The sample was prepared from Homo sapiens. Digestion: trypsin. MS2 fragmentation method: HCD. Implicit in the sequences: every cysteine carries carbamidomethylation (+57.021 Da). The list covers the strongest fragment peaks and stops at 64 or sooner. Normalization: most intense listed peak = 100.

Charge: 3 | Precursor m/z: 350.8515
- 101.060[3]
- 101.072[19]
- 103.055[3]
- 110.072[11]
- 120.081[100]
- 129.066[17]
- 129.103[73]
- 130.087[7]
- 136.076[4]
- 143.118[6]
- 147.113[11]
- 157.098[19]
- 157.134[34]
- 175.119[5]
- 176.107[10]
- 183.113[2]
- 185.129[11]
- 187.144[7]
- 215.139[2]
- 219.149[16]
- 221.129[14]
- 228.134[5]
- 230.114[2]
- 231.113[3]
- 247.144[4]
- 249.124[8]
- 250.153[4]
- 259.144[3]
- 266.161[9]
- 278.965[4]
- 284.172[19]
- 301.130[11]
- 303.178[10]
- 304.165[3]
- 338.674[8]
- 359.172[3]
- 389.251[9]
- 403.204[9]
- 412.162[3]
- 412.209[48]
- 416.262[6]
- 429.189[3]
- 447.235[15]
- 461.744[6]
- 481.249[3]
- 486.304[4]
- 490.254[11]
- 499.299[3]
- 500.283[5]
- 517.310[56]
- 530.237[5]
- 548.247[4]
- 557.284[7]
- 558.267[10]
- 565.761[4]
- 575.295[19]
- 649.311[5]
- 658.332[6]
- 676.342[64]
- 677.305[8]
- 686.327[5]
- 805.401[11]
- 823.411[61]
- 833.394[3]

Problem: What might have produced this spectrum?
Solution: AGVFTQYHK [0.99]

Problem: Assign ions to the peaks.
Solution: 147.113 y1, 284.172 y2, 447.235 y3, 575.295 y4, 676.342 y5, 338.674 y5^2, 823.411 y6, 412.209 y6^2, 461.744 y7^2, 490.254 y8^2, 129.066 b2, 228.134 b3, 129.103 y1-H2O, 130.087 y1-NH3, 266.161 y2-H2O, 557.284 y4-H2O, 558.267 y4-NH3, 658.332 y5-H2O, 805.401 y6-H2O, 403.204 y6-H2O^2, 481.249 y8-H2O^2, 101.072 a2, 157.098 int(GV), 219.149 int(VF-CO), 221.129 int(FT-CO), 230.114 int(TQ), 231.113 int(FT-H2O), 247.144 int(VF), 249.124 int(FT), 301.130 int(YH), 304.165 int(GVF), 429.189 int(QYH), 530.237 int(TQYH), 110.072 imm H, 120.081 imm F, 136.076 imm Y

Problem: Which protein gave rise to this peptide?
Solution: Lysine-specific demethylase 4D (KDM4D, Q6B0I6), residues 83 to 91.